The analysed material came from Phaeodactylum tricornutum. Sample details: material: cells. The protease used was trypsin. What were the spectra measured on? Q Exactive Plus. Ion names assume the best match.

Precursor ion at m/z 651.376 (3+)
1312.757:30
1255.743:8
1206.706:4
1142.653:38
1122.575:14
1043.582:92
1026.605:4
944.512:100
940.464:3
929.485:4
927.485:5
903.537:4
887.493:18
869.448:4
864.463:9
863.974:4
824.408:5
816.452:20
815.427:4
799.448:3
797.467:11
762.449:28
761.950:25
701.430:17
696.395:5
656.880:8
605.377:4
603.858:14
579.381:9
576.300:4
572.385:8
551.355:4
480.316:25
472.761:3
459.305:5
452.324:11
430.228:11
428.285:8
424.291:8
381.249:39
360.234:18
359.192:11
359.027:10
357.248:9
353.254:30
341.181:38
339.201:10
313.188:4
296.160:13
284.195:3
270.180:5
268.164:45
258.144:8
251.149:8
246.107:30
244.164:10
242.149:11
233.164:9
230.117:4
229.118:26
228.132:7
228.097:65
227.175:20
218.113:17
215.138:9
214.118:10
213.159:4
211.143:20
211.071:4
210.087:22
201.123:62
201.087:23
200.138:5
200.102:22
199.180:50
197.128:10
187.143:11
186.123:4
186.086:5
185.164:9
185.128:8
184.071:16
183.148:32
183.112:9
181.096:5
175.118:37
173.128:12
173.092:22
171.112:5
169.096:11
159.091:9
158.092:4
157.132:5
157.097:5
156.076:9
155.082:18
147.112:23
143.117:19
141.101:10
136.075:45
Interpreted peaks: [(175.118, "y1"), (360.234, "y3"), (459.305, "y4"), (572.385, "y5"), (701.430, "y6"), (816.452, "y7"), (887.493, "y8"), (944.512, "y9"), (472.761, "y9(2+)"), (1043.582, "y10"), (1142.653, "y11"), (1255.743, "y12"), (1312.757, "y13"), (656.880, "y13(2+)"), (761.950, "y15(2+)"), (797.467, "y16(2+)"), (246.107, "b2"), (359.192, "b3"), (430.228, "b4"), (158.092, "y1-NH3"), (927.485, "y9-NH3"), (228.097, "b2-H2O"), (341.181, "b3-H2O"), (218.113, "a2"), (228.132, "internal VGA"), (268.164, "internal PLG"), (270.180, "internal GLV"), (284.195, "internal LGL"), (339.201, "internal APLG"), (381.249, "internal PLGL"), (480.316, "internal PLGLV"), (579.381, "internal PLGLVV"), (762.449, "y15(2+) isotope")]
Proposed peptide: [+57.0215]-STLAPLGLVVGADELVGKR, probability 70%
Measured neutral mass: 1951.106 Da